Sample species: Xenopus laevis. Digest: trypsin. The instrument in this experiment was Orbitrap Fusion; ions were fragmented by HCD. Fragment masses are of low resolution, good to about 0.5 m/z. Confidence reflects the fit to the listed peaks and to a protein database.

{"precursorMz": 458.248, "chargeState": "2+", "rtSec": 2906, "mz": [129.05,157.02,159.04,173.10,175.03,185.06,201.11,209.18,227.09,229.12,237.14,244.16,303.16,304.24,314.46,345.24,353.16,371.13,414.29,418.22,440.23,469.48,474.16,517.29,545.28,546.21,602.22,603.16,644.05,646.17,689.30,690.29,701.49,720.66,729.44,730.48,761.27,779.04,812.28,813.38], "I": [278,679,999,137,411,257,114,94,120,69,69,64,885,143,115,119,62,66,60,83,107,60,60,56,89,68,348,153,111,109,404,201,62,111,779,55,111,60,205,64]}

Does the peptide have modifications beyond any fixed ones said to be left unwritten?
Yes, report acetylation on the N-terminus.

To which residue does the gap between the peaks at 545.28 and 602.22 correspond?
Subtraction gives 56.94, which matches the residue mass of glycine (G) (57.02).

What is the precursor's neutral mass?
914.481 Da, i.e. (m/z − 1.00728) × 2.

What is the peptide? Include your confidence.
(+42.01)-ALSGAEGLR
Confidence: 99%

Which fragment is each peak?
y1-H2O: 157.02
y1: 175.03
b2-H2O: 209.18
b2: 227.09
y3: 345.24
b4-H2O: 353.16
b4: 371.13
a5: 414.29
y4: 474.16
y5: 545.28
y6: 602.22
y6 M+1: 603.16
y7: 689.30
y7 M+1: 690.29

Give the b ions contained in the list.
b2 and b4.